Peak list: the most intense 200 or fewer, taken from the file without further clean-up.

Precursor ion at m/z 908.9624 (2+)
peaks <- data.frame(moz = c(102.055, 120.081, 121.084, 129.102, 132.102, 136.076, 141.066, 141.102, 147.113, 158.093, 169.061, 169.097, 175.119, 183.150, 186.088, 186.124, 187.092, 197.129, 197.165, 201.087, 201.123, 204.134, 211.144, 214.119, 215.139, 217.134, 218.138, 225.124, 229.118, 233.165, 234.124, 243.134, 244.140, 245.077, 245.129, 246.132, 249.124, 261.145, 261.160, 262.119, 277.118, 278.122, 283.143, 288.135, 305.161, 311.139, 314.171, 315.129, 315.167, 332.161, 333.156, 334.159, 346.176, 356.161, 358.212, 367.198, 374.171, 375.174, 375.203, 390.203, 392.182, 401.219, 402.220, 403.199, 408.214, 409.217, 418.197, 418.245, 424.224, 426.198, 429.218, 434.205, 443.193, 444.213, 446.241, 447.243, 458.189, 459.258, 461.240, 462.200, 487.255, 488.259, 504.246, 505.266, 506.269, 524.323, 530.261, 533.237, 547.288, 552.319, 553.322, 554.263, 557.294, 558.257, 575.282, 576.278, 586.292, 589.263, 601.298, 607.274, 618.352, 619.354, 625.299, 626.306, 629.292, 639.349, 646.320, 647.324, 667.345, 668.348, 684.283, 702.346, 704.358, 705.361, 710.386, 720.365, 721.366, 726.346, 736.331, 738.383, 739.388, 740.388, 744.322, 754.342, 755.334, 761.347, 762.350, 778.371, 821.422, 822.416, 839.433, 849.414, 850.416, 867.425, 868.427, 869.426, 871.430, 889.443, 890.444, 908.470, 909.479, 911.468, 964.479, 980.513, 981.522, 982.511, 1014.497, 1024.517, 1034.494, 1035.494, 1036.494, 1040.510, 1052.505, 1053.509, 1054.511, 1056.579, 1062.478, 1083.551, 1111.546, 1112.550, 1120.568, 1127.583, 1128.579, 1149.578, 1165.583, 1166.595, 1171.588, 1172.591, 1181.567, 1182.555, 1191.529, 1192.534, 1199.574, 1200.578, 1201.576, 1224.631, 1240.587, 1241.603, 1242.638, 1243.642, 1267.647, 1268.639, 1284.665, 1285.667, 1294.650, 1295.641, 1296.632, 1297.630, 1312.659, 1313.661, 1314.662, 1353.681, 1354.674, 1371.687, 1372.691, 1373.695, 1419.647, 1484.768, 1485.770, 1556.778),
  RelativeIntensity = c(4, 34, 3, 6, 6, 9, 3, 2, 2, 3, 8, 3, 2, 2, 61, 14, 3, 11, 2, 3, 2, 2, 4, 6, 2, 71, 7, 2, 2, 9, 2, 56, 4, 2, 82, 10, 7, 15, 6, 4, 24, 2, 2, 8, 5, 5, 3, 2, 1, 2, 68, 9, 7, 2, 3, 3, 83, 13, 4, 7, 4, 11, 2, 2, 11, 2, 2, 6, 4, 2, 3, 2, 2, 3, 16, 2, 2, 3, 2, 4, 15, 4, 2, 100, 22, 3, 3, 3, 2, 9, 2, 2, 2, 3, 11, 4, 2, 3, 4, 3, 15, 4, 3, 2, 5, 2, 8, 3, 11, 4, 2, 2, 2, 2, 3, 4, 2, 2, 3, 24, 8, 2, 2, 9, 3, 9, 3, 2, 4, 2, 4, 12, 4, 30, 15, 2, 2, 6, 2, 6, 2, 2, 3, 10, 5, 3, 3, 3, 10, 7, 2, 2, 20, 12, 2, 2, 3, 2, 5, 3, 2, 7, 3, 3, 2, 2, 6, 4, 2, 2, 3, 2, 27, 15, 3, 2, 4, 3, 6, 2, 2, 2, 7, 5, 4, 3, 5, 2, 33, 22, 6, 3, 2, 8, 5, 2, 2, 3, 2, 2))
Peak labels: 132.102 = y1, 261.145 = y2, 408.214 = y3, 505.266 = y4, 618.352 = y5, 1056.579 = y8, 1242.638 = y10, 1371.687 = y11, 1484.768 = y12, 186.088 = b2, 333.156 = b3, 446.241 = b4, 575.282 = b5, 646.320 = b6, 761.347 = b7, 889.443 = b8, 1052.505 = b9, 1199.574 = b10, 1312.659 = b11, 705.361 = b12++, 1556.778 = b13, 243.134 = y2-H2O, 390.203 = y3-H2O, 487.255 = y4-H2O, 1224.631 = y10-H2O, 1353.681 = y11-H2O, 169.061 = b2-NH3, 429.218 = b4-NH3, 558.257 = b5-NH3, 629.292 = b6-NH3, 744.322 = b7-NH3, 871.430 = b8-H2O, 1034.494 = b9-H2O, 1181.567 = b10-H2O, 1182.555 = b10-NH3, 1294.650 = b11-H2O, 158.093 = a2, 305.161 = a3, 418.245 = a4, 547.288 = a5, 1024.517 = a9, 1284.665 = a11, 183.150 = LP-CO internal, 201.087 = EA internal, 211.144 = LP internal, 217.134 = PF-CO internal, 233.165 = FI-CO internal, 234.124 = NF-CO internal, 245.129 = PF internal, 249.124 = FE-CO internal, 261.160 = FI internal, 262.119 = NF internal, 277.118 = FE internal, 283.143 = YF-CO internal, 311.139 = YF internal, 314.171 = IEA internal, 315.167 = ADK internal, 356.161 = PFE-H2O internal, 358.212 = FLP internal, 374.171 = PFE internal, 375.203 = NFI internal, 424.224 = YFL internal, 444.213 = EADK internal, 461.240 = FIEA internal, 504.246 = NFIE internal, 552.319 = KYFL internal, 554.263 = DKYF internal, 102.055 = immonium E, 120.081 = immonium F, 136.076 = immonium Y, 121.084 = immonium F 13C, 187.092 = b2 13C, 218.138 = PF-CO internal 13C, 244.140 = y2-H2O 13C, 246.132 = PF internal 13C, 278.122 = FE internal 13C, 334.159 = b3 13C, 375.174 = PFE internal 13C, 409.217 = y3 13C, 447.243 = b4 13C, 488.259 = y4-H2O 13C, 506.269 = y4 13C, 553.322 = KYFL internal 13C, 619.354 = y5 13C, 647.324 = b6 13C, 762.350 = b7 13C, 890.444 = b8 13C, 1035.494 = b9-H2O 13C, 1036.494 = b9-H2O 13C2, 1053.509 = b9 13C, 1054.511 = b9 13C2, 1200.578 = b10 13C, 1201.576 = b10 13C2, 1243.642 = y10 13C, 1285.667 = a11 13C, 1313.661 = b11 13C, 1314.662 = b11 13C2, 1354.674 = y11-H2O 13C, 1372.691 = y11 13C, 1373.695 = y11 13C2, 1485.770 = y12 13C
Assignment: ANFIEADKYFLPFEL
Conf.: 99%
Modified residues: none; Formula: C89H125N17O24; Intensity explained: 73%; Backbone bonds with an ion: 13 of 14; Protein match: Brefeldin A-inhibited guanine nucleotide-exchange protein 2 (ARFGEF2, Q9Y6D5); Location: 60-74; Organism: Homo sapiens; Neutral mass: 1815.910 Da; Residues whose order the peaks leave open: A1-N2

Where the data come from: Organism(s): Homo sapiens. Sample details: material: kidney tissue; method: LC-MS/MS, Q Exactive HF. Ion dissociation was performed by HCD.